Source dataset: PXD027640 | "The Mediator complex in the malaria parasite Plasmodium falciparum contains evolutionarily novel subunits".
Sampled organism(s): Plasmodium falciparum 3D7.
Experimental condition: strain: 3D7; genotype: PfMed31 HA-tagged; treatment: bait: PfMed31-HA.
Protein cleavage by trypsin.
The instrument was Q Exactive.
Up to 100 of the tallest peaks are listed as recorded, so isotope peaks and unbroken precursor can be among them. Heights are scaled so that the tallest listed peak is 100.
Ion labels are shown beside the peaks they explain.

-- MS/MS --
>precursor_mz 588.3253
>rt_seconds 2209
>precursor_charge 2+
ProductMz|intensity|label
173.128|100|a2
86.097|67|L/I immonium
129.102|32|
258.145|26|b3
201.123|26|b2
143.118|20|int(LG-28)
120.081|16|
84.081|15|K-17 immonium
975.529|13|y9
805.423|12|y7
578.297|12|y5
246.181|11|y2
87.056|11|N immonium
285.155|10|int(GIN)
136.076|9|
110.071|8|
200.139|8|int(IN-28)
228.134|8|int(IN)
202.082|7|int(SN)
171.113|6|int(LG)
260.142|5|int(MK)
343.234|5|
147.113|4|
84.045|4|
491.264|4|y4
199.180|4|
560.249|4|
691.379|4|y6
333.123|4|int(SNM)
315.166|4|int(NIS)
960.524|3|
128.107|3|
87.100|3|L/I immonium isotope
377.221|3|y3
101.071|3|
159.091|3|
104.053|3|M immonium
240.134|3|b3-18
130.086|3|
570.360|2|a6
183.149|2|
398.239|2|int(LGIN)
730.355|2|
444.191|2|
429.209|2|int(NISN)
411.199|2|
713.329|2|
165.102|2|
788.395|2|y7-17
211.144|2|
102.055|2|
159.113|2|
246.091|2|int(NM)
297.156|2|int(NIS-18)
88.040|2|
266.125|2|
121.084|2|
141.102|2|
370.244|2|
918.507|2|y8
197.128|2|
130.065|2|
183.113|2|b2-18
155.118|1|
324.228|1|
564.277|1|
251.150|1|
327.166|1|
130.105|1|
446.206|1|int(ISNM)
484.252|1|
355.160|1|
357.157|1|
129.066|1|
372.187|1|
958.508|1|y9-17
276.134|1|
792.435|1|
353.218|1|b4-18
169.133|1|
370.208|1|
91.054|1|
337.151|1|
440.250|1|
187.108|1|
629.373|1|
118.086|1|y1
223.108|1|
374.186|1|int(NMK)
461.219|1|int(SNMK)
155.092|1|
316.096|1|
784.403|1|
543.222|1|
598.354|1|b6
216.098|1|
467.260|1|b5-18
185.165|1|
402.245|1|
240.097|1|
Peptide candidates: {"SLGINISNMKV": 0.99}
Mods: none
Molecular formula: C50H90N14O16S
Backbone bonds with an ion: 9 of 10
Organism: Plasmodium falciparum
Observed mass: 1174.636 Da
Specificity: one end was not made by the enzyme